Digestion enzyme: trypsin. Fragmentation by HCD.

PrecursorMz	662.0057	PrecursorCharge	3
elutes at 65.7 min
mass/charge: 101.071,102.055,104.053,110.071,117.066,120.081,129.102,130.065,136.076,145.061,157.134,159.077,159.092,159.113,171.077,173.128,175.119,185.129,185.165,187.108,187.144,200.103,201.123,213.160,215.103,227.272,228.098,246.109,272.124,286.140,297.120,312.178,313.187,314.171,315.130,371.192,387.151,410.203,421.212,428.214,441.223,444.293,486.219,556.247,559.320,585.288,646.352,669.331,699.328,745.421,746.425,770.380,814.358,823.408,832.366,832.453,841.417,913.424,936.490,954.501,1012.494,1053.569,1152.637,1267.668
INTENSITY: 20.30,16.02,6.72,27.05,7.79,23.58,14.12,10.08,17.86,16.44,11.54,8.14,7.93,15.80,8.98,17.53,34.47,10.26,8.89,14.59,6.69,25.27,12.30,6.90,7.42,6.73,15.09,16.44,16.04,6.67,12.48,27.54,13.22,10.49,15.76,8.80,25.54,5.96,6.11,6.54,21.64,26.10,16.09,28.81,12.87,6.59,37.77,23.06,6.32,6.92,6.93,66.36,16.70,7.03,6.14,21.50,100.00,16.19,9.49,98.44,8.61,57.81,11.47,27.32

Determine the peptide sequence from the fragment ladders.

The 3+ precursor ion, m/z 662.0057, has neutral mass 1982.995 Da.

The y series goes from the C-terminus, and its starting value is water plus a proton (19.018):
y1 175.119: +156.101 = R
y2 312.178: +137.059 = H
y3 441.223: +129.045 = E
y4 556.247: +115.024 = D
y5 669.331: +113.084 = L/I
y6 770.380: +101.049 = T
y7 841.417: +71.037 = A
y8 954.501: +113.084 = L/I
y9 1053.569: +99.068 = V
y10 1152.637: +99.068 = V
y11 1267.668: +115.031 = D
MH+ - last y ion: 716.33 = a stretch that the mass alone does not identify

b ions: N-terminus first, starting mass one proton (1.007):
b2 145.061: +144.054 = a gap that may be G + S (this step gives no order)
b3 246.109: +101.048 = T
b? 832.366: +586.257 = a stretch that the mass alone does not identify

Across the two ladders, b 246.109 to the complement of y 1267.668: 471.23 = a stretch that the mass alone does not identify

The steps fix [144.054]T[471.23]DVVLATLDEHR, where a mass stands for residues that they leave open. L = Leu or Ile.

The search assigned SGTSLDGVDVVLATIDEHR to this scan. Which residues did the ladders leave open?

Gap 144.054 -> SG (144.053)
Gap 471.23 -> SLDGV (471.233)
The whole peptide comes to 1982.991 Da, against 1982.995 measured.

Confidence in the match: 99%
Ion assignments:
102.055  Imm-E
110.071  Imm-H
117.066  a2
145.061  b2
157.134  internal LA-CO
159.077  internal GT
173.128  internal SL-CO
175.119  y1
185.129  internal LA
185.165  internal VL-CO
187.108  internal VD-CO
201.123  internal SL
213.160  internal VL
215.103  internal VD
228.098  b3-H2O
246.109  b3
272.124  internal DGV
286.140  internal LDG
312.178  y2
314.171  internal VDV
315.130  b4-H2O
371.192  internal GVDV
387.151  internal DGVD
421.212  y7^2+
428.214  b5-H2O
441.223  y3
556.247  y4
669.331  y5
699.328  b8-H2O
770.380  y6
814.358  b9-H2O
823.408  y7-H2O
832.366  b9
841.417  y7
913.424  b10-H2O
936.490  y8-H2O
954.501  y8
1012.494  b11-H2O
1053.569  y9
1152.637  y10
1267.668  y11